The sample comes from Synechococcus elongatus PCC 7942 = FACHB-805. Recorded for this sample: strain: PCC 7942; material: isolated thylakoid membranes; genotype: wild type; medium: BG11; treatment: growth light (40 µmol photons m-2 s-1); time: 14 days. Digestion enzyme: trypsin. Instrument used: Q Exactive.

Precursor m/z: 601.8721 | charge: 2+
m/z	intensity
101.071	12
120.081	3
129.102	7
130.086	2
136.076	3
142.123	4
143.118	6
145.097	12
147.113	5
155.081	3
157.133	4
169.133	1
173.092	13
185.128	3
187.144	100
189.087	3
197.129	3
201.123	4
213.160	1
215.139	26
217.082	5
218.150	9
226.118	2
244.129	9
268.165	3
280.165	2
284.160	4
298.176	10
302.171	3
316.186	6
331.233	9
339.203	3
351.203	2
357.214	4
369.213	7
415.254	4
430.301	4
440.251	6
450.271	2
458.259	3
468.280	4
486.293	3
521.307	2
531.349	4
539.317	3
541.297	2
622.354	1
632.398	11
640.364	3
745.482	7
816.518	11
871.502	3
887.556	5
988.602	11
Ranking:
1) TLTAAITTVLAK 99%
Modified residues: none; Calculated mass: 1201.7282 Da; Precursor error: +1.2 ppm; Protein match: Elongation factor Tu (tuf, P33171); Organism: Synechococcus elongatus; Cleavage: one end was not made by the enzyme
Ion assignments:
ion	m/z
y1-H2O	129.102
y1-NH3	130.086
int. TA-CO	145.097
y1	147.113
int. TA-H2O	155.081
int. AI-CO	157.133
int. TA	173.092
int. AI	185.128
a2	187.144
b2-H2O	197.129
y2-NH3	201.123
int. VL	213.160
b2	215.139
y2	218.150
int. TAA-H2O	226.118
int. TAA	244.129
int. TTV-H2O	284.160
b3-H2O	298.176
int. TTV	302.171
b3	316.186
y3	331.233
int. LTAA	357.214
b4-H2O	369.213
int. ITTV	415.254
y4	430.301
b5-H2O	440.251
b5	458.259
y10-NH3^2	486.293
y5	531.349
y6	632.398
y7	745.482
y8	816.518
y9	887.556
y10	988.602